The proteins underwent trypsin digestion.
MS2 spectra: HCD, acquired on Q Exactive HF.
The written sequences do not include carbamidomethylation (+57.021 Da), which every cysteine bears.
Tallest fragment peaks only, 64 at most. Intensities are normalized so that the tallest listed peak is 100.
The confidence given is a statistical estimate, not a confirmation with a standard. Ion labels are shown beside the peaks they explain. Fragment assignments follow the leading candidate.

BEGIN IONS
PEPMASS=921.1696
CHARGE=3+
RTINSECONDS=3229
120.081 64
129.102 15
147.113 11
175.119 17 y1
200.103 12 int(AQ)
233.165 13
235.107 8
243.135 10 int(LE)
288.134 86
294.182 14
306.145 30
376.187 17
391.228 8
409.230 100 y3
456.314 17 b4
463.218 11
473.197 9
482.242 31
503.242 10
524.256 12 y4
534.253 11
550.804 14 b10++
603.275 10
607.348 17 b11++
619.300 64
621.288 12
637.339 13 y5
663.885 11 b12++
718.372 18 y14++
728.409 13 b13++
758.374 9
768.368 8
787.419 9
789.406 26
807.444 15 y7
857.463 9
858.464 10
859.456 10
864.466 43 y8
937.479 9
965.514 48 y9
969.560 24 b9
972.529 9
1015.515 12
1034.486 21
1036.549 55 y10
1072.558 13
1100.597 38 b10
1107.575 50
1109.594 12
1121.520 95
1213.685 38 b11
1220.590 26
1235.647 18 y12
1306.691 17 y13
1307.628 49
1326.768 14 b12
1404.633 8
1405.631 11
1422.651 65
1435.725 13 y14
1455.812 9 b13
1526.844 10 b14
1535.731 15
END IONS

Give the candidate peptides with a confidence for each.
1) KLITPESTVMLLEAQAATGGIIDPHR - 0.99